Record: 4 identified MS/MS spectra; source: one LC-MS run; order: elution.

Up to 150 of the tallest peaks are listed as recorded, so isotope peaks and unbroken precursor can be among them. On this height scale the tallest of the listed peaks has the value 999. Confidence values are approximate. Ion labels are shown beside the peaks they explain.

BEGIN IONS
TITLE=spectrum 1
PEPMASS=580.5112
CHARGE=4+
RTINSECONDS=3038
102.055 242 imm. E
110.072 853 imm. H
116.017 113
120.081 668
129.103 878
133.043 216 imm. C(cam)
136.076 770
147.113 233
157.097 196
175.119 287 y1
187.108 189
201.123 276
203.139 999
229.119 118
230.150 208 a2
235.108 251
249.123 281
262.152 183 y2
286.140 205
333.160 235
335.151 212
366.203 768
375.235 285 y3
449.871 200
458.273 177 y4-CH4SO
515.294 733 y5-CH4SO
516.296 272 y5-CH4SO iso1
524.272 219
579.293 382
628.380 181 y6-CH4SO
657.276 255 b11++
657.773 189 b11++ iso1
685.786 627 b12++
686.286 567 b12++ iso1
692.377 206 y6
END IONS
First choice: KEDSC(+57.02)QLDHAEGPC(+57.02)LGM(+15.99)ISR [probable, 90%]
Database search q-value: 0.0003

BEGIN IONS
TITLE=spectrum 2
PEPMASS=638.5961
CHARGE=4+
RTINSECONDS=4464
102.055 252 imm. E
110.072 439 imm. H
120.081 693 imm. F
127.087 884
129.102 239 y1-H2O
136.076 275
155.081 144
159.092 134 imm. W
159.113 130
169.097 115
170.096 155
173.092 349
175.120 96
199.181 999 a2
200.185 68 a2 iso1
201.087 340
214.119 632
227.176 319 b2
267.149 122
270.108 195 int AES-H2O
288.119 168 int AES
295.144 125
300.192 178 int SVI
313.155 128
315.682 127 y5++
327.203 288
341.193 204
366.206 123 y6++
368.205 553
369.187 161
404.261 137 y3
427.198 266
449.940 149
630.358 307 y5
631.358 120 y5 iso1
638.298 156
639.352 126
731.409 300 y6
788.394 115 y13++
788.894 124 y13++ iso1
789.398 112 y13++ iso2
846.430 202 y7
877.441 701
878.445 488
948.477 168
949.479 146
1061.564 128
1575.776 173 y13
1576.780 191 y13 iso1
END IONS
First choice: LIAESVIIHPGWEFLDTPETRK [probable, 90%]
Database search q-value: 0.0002
Probable co-eluting peptide: VNLAPFSEELR (2+, m/z 637.84): y1 175.120, b2 214.119, b3 327.203, y7 877.441, y8 948.477, y9 1061.564

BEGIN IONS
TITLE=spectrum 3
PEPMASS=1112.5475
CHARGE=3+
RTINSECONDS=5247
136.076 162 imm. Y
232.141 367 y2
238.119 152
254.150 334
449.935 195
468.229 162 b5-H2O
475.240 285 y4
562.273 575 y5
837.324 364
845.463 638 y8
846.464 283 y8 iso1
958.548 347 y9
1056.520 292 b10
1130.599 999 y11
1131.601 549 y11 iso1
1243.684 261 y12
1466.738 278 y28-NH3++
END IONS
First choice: MGPTVSPIC(+57.02)LPGTSSEYDLSLGDLGLISGWGR [probable, 90%]
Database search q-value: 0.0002

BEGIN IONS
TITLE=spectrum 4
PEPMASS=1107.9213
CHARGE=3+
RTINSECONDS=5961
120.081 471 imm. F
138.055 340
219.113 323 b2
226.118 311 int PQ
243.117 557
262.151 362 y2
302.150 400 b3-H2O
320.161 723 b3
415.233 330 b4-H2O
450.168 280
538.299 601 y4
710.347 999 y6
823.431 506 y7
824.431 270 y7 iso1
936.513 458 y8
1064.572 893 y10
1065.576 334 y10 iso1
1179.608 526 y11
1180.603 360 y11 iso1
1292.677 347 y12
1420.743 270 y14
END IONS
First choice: AFTLLDPQASPLTTAFLNGALDGALLGDYLSR [probable, 90%]
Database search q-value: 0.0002

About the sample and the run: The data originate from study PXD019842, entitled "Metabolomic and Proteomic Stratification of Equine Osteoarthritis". Biological source: Equus caballus. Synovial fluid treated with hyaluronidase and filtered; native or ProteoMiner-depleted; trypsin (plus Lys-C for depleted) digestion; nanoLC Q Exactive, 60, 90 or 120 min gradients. Enzyme used for proteolysis: trypsin. MS used: Q Exactive.